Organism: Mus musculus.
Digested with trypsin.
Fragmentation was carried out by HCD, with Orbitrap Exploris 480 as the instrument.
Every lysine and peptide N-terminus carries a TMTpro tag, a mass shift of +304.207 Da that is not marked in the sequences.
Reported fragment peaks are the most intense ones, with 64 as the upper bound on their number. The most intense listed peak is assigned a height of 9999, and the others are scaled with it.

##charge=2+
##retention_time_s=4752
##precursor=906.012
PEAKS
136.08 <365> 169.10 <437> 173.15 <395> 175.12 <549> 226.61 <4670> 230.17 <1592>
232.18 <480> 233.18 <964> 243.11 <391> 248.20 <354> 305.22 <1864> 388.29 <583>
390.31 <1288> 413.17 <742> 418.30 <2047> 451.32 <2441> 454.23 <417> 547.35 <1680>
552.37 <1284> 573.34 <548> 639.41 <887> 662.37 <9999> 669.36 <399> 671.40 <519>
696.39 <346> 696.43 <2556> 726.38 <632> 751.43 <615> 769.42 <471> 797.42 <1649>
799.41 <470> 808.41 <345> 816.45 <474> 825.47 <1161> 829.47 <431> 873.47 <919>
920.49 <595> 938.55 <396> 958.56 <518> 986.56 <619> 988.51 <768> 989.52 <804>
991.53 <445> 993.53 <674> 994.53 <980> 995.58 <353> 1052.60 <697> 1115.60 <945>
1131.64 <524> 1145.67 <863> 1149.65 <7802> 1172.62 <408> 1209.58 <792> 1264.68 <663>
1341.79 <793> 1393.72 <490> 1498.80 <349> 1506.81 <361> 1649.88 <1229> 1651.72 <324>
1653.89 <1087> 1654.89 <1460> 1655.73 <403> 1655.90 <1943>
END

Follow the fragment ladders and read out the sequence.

At charge 2+, a precursor m/z of 906.012 gives a neutral mass of 1810.009 Da.

y ladder, read from the C-terminal end, beginning with water plus a proton (19.018):
y1 451.32: +432.30 = K(+304.21)
y2 552.37: +101.05 = T
y3 639.41: +87.04 = S
y4 696.43: +57.02 = G
y5 825.47: +129.04 = E
y6 938.55: +113.08 = L/I
y7 995.58: +57.03 = G
y8 1052.60: +57.02 = G
y9 1149.65: +97.05 = P
y10 1264.68: +115.03 = D
y11 1393.72: +129.04 = E
Going from the last y ion to the whole peptide (MH+): 417.30 = L/I with the terminal +304.21

Take a proton (1.007) as the start and read the b series from the N-terminus:
b1 418.30: +417.29 = L/I with the terminal +304.21
b2 547.35: +129.05 = E
b3 662.37: +115.02 = D
b5 816.45: +154.08 = a mass that would fit G + P
b6 873.47: +57.02 = G
b7 986.56: +113.09 = L/I
b8 1115.60: +129.04 = E
b9 1172.62: +57.02 = G
Subtract the last b ion from the whole peptide (MH+, less water): 620.39 = a gap (residues unknown)

The matched sequence, LEDPGGLEGSTK, has a theoretical mass of 1809.997 Da. The masses do not tell L from I, so that choice is not read from the ladders.

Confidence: 0.99
Peaks accounted for: 305.22 intact tag; 390.31 a(1); 418.30 b(1); 451.32 y(1); 454.23 int(PGGLE); 547.35 b(2); 552.37 y(2); 639.41 y(3); 662.37 b(3); 696.43 y(4); 816.45 b(5); 825.47 y(5); 873.47 b(6); 938.55 y(6); 958.56 a(7); 986.56 b(7); 995.58 y(7); 1052.60 y(8); 1115.60 b(8); 1131.64 y(9)-H2O; 1149.65 y(9); 1172.62 b(9); 1264.68 y(10); 1393.72 y(11)